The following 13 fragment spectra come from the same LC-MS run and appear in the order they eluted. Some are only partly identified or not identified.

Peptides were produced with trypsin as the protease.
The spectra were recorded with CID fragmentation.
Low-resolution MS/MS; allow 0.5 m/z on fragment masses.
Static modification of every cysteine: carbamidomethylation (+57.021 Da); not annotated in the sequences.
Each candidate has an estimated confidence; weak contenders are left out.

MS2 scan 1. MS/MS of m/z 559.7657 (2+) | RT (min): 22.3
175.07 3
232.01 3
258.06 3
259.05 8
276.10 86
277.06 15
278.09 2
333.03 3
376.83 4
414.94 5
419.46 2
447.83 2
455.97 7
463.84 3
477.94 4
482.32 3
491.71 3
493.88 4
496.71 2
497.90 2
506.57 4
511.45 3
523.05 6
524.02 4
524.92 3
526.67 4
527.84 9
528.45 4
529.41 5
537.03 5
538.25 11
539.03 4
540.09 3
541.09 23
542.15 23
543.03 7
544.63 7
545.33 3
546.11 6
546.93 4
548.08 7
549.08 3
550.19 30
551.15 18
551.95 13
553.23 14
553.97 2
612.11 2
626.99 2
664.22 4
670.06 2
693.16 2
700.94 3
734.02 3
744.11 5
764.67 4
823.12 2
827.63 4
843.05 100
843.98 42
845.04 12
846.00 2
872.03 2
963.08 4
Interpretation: no confident match

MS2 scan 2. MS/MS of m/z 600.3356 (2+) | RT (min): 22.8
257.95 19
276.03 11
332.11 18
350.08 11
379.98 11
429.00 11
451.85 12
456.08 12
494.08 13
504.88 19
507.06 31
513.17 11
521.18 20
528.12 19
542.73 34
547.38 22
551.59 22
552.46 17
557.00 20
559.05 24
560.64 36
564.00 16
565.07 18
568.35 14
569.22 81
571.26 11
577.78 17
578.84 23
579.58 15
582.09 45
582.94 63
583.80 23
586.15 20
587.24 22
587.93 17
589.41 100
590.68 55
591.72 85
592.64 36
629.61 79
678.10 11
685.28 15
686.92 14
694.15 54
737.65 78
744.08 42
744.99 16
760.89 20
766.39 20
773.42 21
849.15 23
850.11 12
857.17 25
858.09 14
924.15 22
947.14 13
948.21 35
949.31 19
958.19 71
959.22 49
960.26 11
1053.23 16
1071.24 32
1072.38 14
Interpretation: KITIGQGPEEK
Confidence: 90%
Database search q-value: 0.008
Assigned peaks: 276.03 [y2] | 559.05 [y5] | 744.08 [y7] | 857.17 [y8] | 429.00 [y8 2+] | 958.19 [y9] | 1071.24 [y10] | 456.08 [b4] | 513.17 [b5] | 924.15 [b9] | 1053.23 [b10] | 257.95 [y2-H2O] | 744.99 [y7 isotope] | 858.09 [y8 isotope] | 959.22 [y9 isotope] | 1072.38 [y10 isotope]

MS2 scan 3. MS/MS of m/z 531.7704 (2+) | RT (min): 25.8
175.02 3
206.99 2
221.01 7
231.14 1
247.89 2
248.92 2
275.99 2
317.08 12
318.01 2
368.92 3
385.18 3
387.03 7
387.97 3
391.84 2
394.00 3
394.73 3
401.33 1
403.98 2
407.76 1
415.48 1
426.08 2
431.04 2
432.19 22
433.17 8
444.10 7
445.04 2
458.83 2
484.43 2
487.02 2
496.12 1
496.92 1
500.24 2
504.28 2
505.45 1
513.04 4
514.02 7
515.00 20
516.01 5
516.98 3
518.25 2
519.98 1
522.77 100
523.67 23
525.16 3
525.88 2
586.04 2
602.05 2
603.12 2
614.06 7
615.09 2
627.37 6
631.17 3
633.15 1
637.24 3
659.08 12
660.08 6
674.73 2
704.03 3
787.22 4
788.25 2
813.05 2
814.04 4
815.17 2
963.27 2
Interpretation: QFQGAVDAAR
Confidence: 75%
Assigned peaks: 175.02 [y1] | 317.08 [y3] | 432.19 [y4] | 659.08 [y7] | 787.22 [y8] | 275.99 [b2] | 631.17 [b6] | 387.03 [b3-NH3] | 444.10 [b4-NH3] | 515.00 [b5-NH3] | 614.06 [b6-NH3] | 522.77 [prec-H2O 2+] | 445.04 [b4-NH3 isotope] | 516.01 [b5-NH3 isotope] | 615.09 [b6-NH3 isotope] | 660.08 [y7 isotope] | 788.25 [y8 isotope]

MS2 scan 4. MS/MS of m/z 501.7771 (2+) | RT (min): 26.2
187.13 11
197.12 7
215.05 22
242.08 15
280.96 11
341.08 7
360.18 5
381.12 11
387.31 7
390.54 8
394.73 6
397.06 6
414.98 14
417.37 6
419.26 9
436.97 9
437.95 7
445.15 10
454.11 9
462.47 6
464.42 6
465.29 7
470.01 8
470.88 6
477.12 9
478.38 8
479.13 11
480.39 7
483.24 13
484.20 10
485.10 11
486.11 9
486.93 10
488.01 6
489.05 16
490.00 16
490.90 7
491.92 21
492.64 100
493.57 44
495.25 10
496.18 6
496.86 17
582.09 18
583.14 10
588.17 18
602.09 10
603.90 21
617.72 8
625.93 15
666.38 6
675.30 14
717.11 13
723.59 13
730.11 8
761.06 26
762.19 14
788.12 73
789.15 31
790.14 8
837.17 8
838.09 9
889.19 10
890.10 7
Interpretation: ITAEVENVK
Confidence: 90%
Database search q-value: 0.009
Assigned peaks: 360.18 [y3] | 489.05 [y4] | 588.17 [y5] | 717.11 [y6] | 788.12 [y7] | 394.73 [y7 2+] | 889.19 [y8] | 445.15 [y8 2+] | 215.05 [b2] | 414.98 [b4] | 197.12 [b2-H2O] | 397.06 [b4-H2O] | 492.64 [prec-H2O 2+] | 789.15 [y7 isotope] | 890.10 [y8 isotope]

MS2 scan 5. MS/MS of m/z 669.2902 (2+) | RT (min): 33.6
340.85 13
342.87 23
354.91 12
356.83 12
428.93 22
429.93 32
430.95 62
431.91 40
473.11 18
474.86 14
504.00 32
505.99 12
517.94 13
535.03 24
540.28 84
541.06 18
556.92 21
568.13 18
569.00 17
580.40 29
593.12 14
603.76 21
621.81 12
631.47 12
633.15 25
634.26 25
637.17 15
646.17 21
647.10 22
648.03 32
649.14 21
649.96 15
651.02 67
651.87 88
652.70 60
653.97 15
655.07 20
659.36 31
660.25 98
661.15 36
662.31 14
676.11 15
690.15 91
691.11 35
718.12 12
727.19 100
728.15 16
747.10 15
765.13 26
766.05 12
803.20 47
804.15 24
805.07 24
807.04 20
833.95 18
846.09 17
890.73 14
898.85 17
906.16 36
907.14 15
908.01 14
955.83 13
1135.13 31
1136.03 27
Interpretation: no confident match

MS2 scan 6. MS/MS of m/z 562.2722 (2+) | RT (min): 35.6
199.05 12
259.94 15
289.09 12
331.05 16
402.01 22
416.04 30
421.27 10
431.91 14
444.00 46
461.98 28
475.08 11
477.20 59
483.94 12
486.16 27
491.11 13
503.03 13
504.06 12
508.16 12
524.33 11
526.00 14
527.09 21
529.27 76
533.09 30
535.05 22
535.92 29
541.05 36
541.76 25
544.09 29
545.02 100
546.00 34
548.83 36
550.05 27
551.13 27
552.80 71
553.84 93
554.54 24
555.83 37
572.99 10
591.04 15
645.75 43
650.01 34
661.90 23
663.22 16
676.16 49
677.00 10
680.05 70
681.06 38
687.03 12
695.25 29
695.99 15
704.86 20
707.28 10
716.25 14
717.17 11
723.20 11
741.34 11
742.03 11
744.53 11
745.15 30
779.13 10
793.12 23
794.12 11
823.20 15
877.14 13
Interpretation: SGDAIFASAER
Confidence: 45%
Assigned peaks: 461.98 [y4] | 533.09 [y5] | 680.05 [y6] | 793.12 [y7] | 259.94 [b3] | 331.05 [b4] | 444.00 [b5] | 591.04 [b6] | 572.99 [b6-H2O] | 552.80 [prec-H2O 2+] | 681.06 [y6 isotope] | 794.12 [y7 isotope]

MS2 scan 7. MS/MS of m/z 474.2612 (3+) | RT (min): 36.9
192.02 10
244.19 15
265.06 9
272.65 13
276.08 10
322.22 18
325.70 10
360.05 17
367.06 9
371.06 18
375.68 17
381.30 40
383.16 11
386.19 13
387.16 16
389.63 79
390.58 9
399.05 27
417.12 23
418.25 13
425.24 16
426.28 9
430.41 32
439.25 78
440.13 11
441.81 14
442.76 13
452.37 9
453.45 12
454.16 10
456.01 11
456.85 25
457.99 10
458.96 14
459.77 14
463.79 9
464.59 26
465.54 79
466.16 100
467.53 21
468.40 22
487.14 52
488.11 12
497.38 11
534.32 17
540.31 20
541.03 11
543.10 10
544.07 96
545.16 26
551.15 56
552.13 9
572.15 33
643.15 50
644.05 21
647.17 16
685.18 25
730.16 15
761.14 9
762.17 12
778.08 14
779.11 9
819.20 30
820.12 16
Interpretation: VNHIWQVGPGVSK
Confidence: 85%
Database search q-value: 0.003
Assigned peaks: 487.14 [y5] | 544.07 [y6] | 272.65 [y6 2+] | 643.15 [y7] | 322.22 [y7 2+] | 386.19 [y8 2+] | 325.70 [b5 2+] | 389.63 [b6 2+] | 439.25 [b7 2+] | 467.53 [b8 2+] | 488.11 [y5 isotope] | 545.16 [y6 isotope] | 644.05 [y7 isotope]

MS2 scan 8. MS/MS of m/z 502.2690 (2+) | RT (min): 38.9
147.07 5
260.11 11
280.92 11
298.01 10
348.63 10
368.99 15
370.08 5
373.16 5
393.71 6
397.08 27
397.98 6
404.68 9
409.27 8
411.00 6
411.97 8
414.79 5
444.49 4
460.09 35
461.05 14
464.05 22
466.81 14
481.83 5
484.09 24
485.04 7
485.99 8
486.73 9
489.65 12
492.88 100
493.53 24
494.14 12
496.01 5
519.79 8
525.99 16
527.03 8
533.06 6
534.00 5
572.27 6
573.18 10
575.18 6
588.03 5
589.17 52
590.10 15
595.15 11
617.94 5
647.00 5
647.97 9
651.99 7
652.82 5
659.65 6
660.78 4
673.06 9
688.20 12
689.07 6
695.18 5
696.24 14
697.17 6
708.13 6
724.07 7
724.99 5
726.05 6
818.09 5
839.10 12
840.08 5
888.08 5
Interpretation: EGEVESILK
Confidence: 98%
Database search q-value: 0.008
Assigned peaks: 147.07 [y1] | 260.11 [y2] | 373.16 [y3] | 460.09 [y4] | 589.17 [y5] | 688.20 [y6] | 409.27 [y7 2+] | 298.01 [b3-H2O] | 397.08 [b4-H2O] | 525.99 [b5-H2O] | 726.05 [b7-H2O] | 492.88 [prec-H2O 2+] | 397.98 [b4-H2O isotope] | 461.05 [y4 isotope] | 590.10 [y5 isotope] | 689.07 [y6 isotope]

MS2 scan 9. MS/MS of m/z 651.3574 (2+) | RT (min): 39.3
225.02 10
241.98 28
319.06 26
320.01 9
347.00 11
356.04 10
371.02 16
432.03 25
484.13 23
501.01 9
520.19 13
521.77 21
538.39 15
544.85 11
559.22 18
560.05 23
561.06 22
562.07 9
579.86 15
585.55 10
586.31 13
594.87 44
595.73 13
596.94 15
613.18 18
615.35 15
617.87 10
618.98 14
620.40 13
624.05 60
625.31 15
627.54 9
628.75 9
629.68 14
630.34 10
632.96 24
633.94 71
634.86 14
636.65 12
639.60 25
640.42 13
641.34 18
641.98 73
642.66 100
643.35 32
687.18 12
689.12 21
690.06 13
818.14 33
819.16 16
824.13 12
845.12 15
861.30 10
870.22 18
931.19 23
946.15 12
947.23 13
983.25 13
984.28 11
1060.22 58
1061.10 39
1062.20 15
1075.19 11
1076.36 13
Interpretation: QLELEKEERK
Confidence: 55%
Assigned peaks: 432.03 [y3] | 689.12 [y5] | 818.14 [y6] | 931.19 [y7] | 1060.22 [y8] | 241.98 [b2] | 371.02 [b3] | 484.13 [b4] | 613.18 [b5] | 870.22 [b7] | 225.02 [b2-NH3] | 641.98 [prec-H2O 2+] | 819.16 [y6 isotope] | 1061.10 [y8 isotope]

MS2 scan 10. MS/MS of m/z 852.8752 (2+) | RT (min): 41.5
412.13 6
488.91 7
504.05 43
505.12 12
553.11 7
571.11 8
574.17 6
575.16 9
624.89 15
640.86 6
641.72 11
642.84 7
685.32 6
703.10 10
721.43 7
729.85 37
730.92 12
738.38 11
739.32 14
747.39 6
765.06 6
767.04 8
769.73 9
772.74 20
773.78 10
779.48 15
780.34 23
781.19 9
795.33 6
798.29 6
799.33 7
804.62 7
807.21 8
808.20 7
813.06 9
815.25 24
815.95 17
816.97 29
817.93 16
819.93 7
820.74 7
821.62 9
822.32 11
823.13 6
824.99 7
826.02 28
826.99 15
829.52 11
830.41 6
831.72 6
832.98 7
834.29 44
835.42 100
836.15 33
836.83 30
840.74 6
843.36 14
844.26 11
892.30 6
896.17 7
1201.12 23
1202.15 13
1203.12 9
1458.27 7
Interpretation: unassigned

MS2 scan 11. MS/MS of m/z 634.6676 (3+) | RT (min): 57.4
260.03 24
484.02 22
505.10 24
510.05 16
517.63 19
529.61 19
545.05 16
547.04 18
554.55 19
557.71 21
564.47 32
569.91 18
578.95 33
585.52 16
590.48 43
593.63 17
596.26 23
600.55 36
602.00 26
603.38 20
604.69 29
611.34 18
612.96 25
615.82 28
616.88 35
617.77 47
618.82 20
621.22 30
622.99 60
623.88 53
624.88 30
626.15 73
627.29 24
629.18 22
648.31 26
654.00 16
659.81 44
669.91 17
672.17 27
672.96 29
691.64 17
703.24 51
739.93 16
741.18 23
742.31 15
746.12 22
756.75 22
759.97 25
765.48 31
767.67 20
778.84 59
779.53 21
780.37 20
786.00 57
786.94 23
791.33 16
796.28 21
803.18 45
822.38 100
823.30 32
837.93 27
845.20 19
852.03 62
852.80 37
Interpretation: none found

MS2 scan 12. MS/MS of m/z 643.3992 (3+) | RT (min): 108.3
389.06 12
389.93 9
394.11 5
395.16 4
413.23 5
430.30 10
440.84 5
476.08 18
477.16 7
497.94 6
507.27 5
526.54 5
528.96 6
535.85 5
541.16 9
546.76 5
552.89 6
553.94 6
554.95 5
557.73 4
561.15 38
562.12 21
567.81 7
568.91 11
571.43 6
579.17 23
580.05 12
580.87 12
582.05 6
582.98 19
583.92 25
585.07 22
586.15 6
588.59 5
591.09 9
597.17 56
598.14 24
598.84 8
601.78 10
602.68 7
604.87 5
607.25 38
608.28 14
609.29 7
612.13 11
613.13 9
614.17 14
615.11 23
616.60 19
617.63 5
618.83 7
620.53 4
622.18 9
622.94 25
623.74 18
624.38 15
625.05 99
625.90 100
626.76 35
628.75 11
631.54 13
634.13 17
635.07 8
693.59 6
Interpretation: unidentified

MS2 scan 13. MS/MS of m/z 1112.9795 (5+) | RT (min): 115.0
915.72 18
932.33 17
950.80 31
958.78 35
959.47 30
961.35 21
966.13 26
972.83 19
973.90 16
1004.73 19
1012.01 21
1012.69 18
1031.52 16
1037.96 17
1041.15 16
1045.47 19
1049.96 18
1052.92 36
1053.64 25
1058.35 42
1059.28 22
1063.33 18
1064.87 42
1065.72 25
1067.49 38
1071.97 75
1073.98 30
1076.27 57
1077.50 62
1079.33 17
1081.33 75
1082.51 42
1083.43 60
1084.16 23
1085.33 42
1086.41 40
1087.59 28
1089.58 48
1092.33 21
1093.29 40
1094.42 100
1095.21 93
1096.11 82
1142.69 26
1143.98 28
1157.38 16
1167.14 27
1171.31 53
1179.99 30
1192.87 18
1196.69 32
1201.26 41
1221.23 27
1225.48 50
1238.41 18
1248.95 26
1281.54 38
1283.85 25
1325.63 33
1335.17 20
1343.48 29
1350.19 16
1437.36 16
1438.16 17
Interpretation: no confident match